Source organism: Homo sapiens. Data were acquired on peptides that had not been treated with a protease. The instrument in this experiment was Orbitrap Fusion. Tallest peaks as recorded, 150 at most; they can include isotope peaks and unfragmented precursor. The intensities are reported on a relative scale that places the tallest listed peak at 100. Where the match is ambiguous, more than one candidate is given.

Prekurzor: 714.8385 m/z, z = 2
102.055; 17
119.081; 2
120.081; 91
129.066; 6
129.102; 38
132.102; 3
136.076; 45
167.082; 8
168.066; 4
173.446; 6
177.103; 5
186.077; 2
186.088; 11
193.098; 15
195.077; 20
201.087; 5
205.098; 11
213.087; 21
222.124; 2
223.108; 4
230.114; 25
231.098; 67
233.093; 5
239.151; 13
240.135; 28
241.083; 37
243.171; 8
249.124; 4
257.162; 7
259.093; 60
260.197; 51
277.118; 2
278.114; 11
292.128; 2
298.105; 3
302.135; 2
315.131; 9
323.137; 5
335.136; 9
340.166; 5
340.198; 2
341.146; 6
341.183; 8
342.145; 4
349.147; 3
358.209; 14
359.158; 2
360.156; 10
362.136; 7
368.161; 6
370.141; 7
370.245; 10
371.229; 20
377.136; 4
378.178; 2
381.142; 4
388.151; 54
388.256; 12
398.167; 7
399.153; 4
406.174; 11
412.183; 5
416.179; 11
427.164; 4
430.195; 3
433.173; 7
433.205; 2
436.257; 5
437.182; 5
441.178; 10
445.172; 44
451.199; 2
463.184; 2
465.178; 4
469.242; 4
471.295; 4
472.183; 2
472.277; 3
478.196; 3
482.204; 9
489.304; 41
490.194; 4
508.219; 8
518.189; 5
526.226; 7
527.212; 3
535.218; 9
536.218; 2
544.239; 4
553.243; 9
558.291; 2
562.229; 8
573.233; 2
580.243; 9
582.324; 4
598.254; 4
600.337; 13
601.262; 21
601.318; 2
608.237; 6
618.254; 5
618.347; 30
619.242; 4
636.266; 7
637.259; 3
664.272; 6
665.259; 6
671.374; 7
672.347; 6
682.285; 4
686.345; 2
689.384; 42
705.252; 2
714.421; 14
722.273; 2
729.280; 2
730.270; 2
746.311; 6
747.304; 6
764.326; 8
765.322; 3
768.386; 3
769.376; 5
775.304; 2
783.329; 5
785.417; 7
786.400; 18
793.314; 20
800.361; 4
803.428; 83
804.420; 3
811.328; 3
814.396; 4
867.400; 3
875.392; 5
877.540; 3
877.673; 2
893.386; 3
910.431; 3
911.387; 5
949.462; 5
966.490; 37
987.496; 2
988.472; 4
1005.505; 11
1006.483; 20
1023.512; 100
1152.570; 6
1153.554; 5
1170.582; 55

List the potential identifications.
1) EEFGYNAETQKL	0.99

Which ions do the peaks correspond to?
- 102.055: a1
- 120.081: imm F
- 132.102: y1
- 136.076: imm Y
- 177.103: int(FG-28)
- 186.088: int(NA)
- 201.087: int(AE)
- 205.098: int(FG)
- 230.114: int(TQ)
- 231.098: a2
- 241.083: b2-18
- 243.171: y2-17
- 249.124: int(EF-28)
- 257.162: int(QK)
- 259.093: b2
- 260.197: y2
- 277.118: int(EF)
- 278.114: int(YN)
- 302.135: int(AET)
- 315.131: int(NAE)
- 335.136: int(GYN)
- 340.198: int(TQK-18)
- 341.146: int(ETQ-18)
- 358.209: int(TQK)
- 359.158: int(ETQ)
- 368.161: int(FGY)
- 370.245: y3-18
- 371.229: y3-17
- 388.151: b3-18
- 388.256: y3
- 406.174: int(GYNA)
- 416.179: int(NAET)
- 430.195: int(AETQ)
- 445.172: b4-18
- 463.184: b4
- 471.295: y4-18
- 472.277: y4-17
- 478.196: int(YNAE)
- 482.204: int(FGYN)
- 489.304: y4
- 600.337: y5-18
- 601.318: y5-17
- 608.237: b5-18
- 618.347: y5
- 671.374: y6-18
- 689.384: y6
- 722.273: b6-18
- 783.329: a7
- 785.417: y7-18
- 786.400: y7-17
- 793.314: b7-18
- 803.428: y7
- 811.328: b7
- 949.462: y8-17
- 966.490: y8
- 1005.505: y9-18
- 1006.483: y9-17
- 1023.512: y9
- 1152.570: y10-18
- 1153.554: y10-17
- 1170.582: y10

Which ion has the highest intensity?
The m/z 1023.512 peak is y9, meaning the last 9 residues (GYNAETQKL), charge 1+.

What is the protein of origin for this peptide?
Arfaptin-2 (ARFIP2, P53365), residues 180 to 191.

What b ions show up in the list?
b2, b4 and b7.